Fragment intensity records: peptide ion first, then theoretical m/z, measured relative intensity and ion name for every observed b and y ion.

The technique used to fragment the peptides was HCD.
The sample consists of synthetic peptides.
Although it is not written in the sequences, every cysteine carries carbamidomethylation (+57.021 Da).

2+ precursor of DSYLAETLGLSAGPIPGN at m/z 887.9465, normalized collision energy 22
133.061 [2] <y1>
190.082 [2] <y2>
287.135 [100] <y3>
366.130 [2] <b3>
479.214 [2] <b4>
497.272 [2] <y5>
550.251 [3] <b5>
554.293 [8] <y6>
625.330 [5] <y7>
679.293 [4] <b6>
712.362 [13] <y8>
780.341 [4] <b7>
825.446 [2] <y9>
882.468 [11] <y10>
893.425 [5] <b8>
950.447 [8] <b9>
995.552 [3] <y11>
1063.531 [14] <b10>
1096.600 [4] <y12>
1150.563 [4] <b11>
1221.600 [1] <b12>
1278.621 [3] <b13>
1296.679 [1] <y14>
1488.758 [5] <b15>

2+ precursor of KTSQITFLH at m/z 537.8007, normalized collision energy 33
156.077 [100] <y1>
230.150 [5] <b2>
269.161 [18] <y2>
330.190 [1] <b6++>
416.229 [8] <y3>
445.241 [2] <b4>
517.277 [14] <y4>
558.325 [5] <b5>
630.361 [7] <y5>
659.372 [3] <b6>
758.420 [2] <y6>
806.441 [8] <b7>
845.452 [17] <y7>
919.525 [9] <b8>
946.499 [14] <y8>

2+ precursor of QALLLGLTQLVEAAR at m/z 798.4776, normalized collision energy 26
175.119 [4] <y1>
200.103 [13] <b2>
246.156 [3] <y2>
313.187 [40] <b3>
317.193 [6] <y3>
426.271 [30] <b4>
446.236 [11] <y4>
539.355 [12] <b5>
545.304 [9] <y5>
585.846 [4] <y11++>
596.377 [7] <b6>
642.388 [2] <y12++>
658.388 [8] <y6>
698.930 [2] <y13++>
709.461 [4] <b7>
786.447 [13] <y7>
810.508 [2] <b8>
887.495 [35] <y8>
938.567 [2] <b9>
1000.579 [16] <y9>
1051.651 [2] <b10>
1057.600 [100] <y10>
1150.719 [1] <b11>
1170.684 [46] <y11>
1283.768 [20] <y12>
1396.852 [7] <y13>

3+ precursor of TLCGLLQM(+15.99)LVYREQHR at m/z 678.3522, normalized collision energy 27
175.119 [7] <y1>
215.139 [22] <b2>
375.170 [5] <b3>
432.191 [3] <b4>
444.725 [3] <y6++>
494.260 [1] <y7++>
545.275 [1] <b5>
624.319 [5] <y9++>
688.349 [15] <y10++>
744.891 [27] <y11++>
801.433 [8] <y12++>
829.943 [56] <y13++>
909.959 [100] <y14++>
966.501 [3] <y15++>

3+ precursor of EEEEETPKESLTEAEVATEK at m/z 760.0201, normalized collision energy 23
147.113 [4] <y1>
259.092 [43] <b2>
276.155 [4] <y2>
377.203 [30] <y3>
388.135 [13] <b3>
438.719 [9] <y8++>
448.240 [35] <y4>
489.243 [48] <y9++>
517.178 [9] <b4>
545.785 [4] <y10++>
547.309 [30] <y5>
594.749 [4] <b10++>
646.220 [9] <b5>
651.291 [13] <b11++>
676.351 [61] <y6>
701.815 [22] <b12++>
747.268 [9] <b6>
747.388 [100] <y7>
766.396 [87] <y14++>
801.854 [17] <b14++>
816.920 [70] <y15++>
866.376 [13] <b15++>
876.431 [70] <y8>
881.441 [48] <y16++>
945.963 [35] <y17++>
951.429 [4] <b17++>
977.479 [78] <y9>
1010.484 [70] <y18++>
1090.563 [9] <y10>
1177.595 [4] <y11>
1301.574 [13] <b11>

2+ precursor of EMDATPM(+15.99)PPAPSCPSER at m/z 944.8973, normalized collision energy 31
175.119 [4] <y1>
261.090 [1] <b2>
376.117 [5] <b3>
447.154 [5] <b4>
488.246 [12] <y4>
500.729 [2] <y9++>
548.202 [7] <b5>
549.256 [98] <y10++>
622.774 [2] <y11++>
645.255 [2] <b6>
648.277 [3] <y5>
671.300 [24] <y12++>
721.824 [4] <y13++>
735.309 [2] <y6>
792.290 [3] <b7>
832.362 [35] <y7>
903.399 [4] <y8>
1000.452 [16] <y9>
1097.504 [100] <y10>
1244.540 [4] <y11>
1341.593 [34] <y12>
1442.640 [2] <y13>

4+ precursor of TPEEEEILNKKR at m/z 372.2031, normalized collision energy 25
175.119 [7] <y1>
199.108 [24] <b2>
257.845 [5] <y6+++>
273.180 [14] <y4++>
303.214 [5] <y2>
328.150 [14] <b3>
329.722 [100] <y5++>
386.264 [67] <y6++>
431.309 [10] <y3>
450.785 [29] <y7++>
457.193 [24] <b4>
462.253 [17] <y11+++>
515.306 [7] <y8++>
545.352 [24] <y4>
586.235 [19] <b5>
658.436 [10] <y5>
715.278 [7] <b6>